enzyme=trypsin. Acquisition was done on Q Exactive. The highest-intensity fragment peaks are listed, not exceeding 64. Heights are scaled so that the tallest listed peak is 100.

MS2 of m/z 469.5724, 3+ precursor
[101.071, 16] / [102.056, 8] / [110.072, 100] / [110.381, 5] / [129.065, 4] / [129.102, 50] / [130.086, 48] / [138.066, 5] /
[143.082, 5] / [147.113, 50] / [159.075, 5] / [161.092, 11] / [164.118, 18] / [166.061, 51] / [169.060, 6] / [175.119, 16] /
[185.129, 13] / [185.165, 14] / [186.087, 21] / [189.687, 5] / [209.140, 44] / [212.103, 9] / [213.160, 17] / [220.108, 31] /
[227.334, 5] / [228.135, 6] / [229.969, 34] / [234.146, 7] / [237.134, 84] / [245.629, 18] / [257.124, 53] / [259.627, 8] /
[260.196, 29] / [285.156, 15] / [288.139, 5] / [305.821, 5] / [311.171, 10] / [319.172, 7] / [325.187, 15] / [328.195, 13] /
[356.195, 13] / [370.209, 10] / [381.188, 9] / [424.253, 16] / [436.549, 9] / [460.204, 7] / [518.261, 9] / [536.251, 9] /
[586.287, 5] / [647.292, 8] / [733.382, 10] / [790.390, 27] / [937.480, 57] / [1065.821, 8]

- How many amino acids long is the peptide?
  Peptide length = 13 residues.

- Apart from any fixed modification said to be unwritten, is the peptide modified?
  Nope.

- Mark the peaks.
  {"147.113": "y1+", "260.196": "y2+", "733.382": "y6+", "790.390": "y7+", "536.251": "y10++", "436.549": "y12+++", "237.134": "b2+", "381.188": "b8++", "129.102": "y1-H2O+", "130.086": "y1-NH3+", "209.140": "a2+", "101.071": "immonium Q", "102.056": "immonium E", "110.072": "immonium H"}

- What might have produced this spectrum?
  VHVSGHGSQEELK - 0.99